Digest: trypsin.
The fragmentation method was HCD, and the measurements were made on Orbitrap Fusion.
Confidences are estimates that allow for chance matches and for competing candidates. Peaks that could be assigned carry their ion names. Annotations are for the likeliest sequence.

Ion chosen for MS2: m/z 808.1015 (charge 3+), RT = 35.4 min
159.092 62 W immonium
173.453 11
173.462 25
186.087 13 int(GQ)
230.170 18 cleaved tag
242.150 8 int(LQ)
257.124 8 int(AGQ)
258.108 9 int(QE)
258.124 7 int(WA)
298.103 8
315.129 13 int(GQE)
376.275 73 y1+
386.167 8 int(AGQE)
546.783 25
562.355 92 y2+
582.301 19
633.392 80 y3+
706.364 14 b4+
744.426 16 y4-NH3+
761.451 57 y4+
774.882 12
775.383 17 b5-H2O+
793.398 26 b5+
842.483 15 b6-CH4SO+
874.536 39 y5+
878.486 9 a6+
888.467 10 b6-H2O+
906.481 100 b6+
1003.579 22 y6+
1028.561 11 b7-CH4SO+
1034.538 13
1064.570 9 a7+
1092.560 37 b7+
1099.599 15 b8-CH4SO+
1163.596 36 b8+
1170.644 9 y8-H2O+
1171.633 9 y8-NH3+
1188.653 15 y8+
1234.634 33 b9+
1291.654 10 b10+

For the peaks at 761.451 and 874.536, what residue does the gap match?
Observed difference: 113.085. Matching residue: leucine or isoleucine (L/I). Residue mass: 113.084.

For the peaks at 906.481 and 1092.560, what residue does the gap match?
Observed 186.079, residue mass 186.079, matched to tryptophan (W).

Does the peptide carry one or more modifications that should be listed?
Yes, specifically a TMT 6/10/11-plex tag on the N-terminus, oxidation on M2 and a TMT 6/10/11-plex tag on K17.

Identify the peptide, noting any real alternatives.
(+229.16)-TM(+15.99)LDSLWAAGQELQAWK(+229.16)
Confidence: very high

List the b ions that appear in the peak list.
b4, b5, b6, b7, b8, b9 and b10.